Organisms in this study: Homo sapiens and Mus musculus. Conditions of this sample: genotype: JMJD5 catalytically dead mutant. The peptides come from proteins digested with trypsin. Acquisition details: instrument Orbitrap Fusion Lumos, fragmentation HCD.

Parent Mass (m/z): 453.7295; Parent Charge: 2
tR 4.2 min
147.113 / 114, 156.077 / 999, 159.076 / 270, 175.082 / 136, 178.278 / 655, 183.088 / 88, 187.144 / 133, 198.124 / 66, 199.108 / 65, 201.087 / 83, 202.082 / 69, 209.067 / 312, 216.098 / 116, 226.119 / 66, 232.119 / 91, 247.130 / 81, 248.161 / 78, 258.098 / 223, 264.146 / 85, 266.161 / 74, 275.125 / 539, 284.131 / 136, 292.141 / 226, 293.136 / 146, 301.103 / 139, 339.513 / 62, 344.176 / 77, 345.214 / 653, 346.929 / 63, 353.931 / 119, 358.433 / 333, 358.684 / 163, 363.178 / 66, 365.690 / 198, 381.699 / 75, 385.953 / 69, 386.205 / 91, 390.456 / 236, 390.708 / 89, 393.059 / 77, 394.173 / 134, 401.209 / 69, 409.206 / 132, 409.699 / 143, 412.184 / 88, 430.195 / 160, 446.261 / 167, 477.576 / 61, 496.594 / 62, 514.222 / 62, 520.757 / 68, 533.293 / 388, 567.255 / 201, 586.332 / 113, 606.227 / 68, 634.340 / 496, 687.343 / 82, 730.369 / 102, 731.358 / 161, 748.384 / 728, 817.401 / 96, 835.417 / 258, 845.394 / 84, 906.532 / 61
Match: ASNTSTPTK [high, 99%]
Monoisotopic mass: 905.4454 Da; Error: -1.1 ppm; Precursor neutral mass: 905.444 Da; Order not fixed by the main ion series: none
Annotated peaks: 147.113 (y1); 248.161 (y2); 345.214 (y3); 446.261 (y4); 533.293 (y5); 634.340 (y6); 748.384 (y7); 835.417 (y8); 159.076 (b2); 730.369 (y7-H2O); 731.358 (y7-NH3); 365.690 (y7-H2O²⁺); 817.401 (y8-H2O); 409.206 (y8-H2O²⁺); 409.699 (y8-NH3²⁺)